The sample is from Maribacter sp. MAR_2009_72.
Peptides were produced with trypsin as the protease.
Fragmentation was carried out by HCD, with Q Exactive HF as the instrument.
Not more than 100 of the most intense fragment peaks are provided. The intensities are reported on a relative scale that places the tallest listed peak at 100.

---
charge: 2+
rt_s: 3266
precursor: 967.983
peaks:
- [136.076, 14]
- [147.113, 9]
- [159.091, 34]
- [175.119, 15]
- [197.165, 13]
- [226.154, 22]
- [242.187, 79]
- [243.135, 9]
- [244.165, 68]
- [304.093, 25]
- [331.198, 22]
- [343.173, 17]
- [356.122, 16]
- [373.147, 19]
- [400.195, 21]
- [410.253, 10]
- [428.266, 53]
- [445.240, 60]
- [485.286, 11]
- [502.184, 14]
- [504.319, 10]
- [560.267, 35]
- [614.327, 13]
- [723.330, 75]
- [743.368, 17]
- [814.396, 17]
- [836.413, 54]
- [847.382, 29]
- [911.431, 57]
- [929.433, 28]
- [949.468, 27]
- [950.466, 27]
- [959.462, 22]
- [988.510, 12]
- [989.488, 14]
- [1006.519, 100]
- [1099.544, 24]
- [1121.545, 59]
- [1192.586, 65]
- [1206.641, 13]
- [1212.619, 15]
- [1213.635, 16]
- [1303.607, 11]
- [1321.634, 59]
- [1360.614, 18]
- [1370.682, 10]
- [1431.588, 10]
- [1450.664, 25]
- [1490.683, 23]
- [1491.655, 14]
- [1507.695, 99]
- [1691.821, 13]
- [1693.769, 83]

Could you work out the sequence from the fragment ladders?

Precursor m/z 967.983 at 2+ works out to 1933.951 Da neutral mass.

With water plus a proton (19.018) as the starting point, the y ladder from the C-terminus reads:
y1 147.113: +128.095 = K
y2 244.165: +97.052 = P
y3 331.198: +87.033 = S
y4 445.240: +114.042 = N
y5 560.267: +115.027 = D
y6 723.330: +163.063 = Y
y7 836.413: +113.083 = L/I
y9 1006.519: +170.106 = possibly A + V, or G + L/I (order not shown)
y10 1121.545: +115.026 = D
y11 1192.586: +71.041 = A
y12 1321.634: +129.048 = E
y13 1450.664: +129.030 = E
y14 1507.695: +57.031 = G
y15 1693.769: +186.074 = W
Final y -> MH+: 241.19 = possibly K + L/I (order not shown)

b ions: N-terminus first, starting mass one proton (1.007):
b2 242.187: +241.180 = possibly K + L/I (order not shown)
b3 428.266: +186.079 = W
b4 485.286: +57.020 = G
b5 614.327: +129.041 = E
b6 743.368: +129.041 = E
b7 814.396: +71.028 = A
b8 929.433: +115.037 = D
b10 1099.544: +170.111 = possibly A + V, or G + L/I (order not shown)
b11 1212.619: +113.075 = L/I

Together the steps give {241.180}WGEEAD{170.111}LYDNSPK, with each open stretch written as its mass. I and L are not distinguished.

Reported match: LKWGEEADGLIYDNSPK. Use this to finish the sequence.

The gap of 241.180 is LK, calculated 241.179.
The gap of 170.111 is GL, calculated 170.106.
Peptide mass: 1933.942 Da (calculated).

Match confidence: 0.99
Explained peaks:
136.076	imm(Y)
147.113	y1
159.091	imm(W)
226.154	y2-H2O
242.187	b2
244.165	y2
331.198	y3
373.147	internal WGE
410.253	b3-H2O
428.266	b3
445.240	y4
485.286	b4
560.267	y5
614.327	b5
723.330	y6
743.368	b6
814.396	b7
836.413	y7
847.382	y15^2
911.431	y16^2
929.433	b8
959.462	parent-NH3^2
988.510	y9-H2O
989.488	y9-NH3
1006.519	y9
1099.544	b10
1121.545	y10
1192.586	y11
1212.619	b11
1303.607	y12-H2O
1321.634	y12
1450.664	y13
1490.683	y14-NH3
1507.695	y14
1693.769	y15